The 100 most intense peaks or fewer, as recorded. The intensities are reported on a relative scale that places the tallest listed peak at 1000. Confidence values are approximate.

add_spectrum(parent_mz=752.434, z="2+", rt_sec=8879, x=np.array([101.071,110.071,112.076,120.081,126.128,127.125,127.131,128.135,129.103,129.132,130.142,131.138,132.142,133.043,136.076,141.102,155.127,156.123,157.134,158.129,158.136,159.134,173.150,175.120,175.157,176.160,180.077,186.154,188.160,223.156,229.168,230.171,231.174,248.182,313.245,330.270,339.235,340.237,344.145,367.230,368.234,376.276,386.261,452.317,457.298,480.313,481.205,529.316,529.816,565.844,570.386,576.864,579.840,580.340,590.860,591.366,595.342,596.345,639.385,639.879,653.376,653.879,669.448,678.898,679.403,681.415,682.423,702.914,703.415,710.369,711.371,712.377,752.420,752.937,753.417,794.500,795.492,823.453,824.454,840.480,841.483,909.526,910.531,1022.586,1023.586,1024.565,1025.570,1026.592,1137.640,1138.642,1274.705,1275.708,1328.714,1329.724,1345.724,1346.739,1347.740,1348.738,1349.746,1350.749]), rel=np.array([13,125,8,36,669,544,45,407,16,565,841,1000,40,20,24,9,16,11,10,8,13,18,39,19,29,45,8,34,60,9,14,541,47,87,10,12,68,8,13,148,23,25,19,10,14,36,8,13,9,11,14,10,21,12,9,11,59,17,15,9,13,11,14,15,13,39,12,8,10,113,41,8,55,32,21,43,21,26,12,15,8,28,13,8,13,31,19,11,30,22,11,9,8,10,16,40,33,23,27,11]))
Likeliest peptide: (tmt)-HLDDLK(tmt)GTF
Probability: 0.99
Theoretical neutral mass: 1502.8499 Da; Matched intensity: 82%; Protein: Hemoglobin subunit beta (HBB, P02070); Location: 76-84; Measured neutral mass: 1502.853 Da
Peaks accounted for:
m/z 110.071: Imm-H
m/z 120.081: Imm-F
m/z 126.128: reporter
m/z 127.125: reporter
m/z 127.131: reporter
m/z 128.135: reporter
m/z 129.132: reporter
m/z 130.142: reporter
m/z 131.138: reporter
m/z 132.142: reporter+i
m/z 230.171: tag ion
m/z 231.174: tag ion+i
m/z 339.235: a(1)
m/z 340.237: a(1)+i
m/z 344.145: int LDD
m/z 367.230: b(1)
m/z 368.234: b(1)+i
m/z 452.317: a(2)
m/z 480.313: b(2)
m/z 590.860: b(6)²⁺
m/z 591.366: b(6)²⁺+i
m/z 595.342: b(3)
m/z 596.345: b(3)+i
m/z 681.415: y(4)
m/z 682.423: y(4)+i
m/z 710.369: b(4)
m/z 711.371: b(4)+i
m/z 712.377: b(4)+2i
m/z 794.500: y(5)
m/z 823.453: b(5)
m/z 824.454: b(5)+i
m/z 909.526: y(6)
m/z 910.531: y(6)+i
m/z 1137.640: y(8)
m/z 1138.642: y(8)+i

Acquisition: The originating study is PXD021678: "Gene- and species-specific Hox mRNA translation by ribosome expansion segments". Sample species: Mus musculus. Conditions of this sample: strain: C3H/10T1/2; material: cell lysate; extract: 4xS1m aptamer RNA pulldown, RNase A eluate. Proteins were proteolysed with trypsin. Recorded with HCD fragmentation (instrument: LTQ Orbitrap Elite).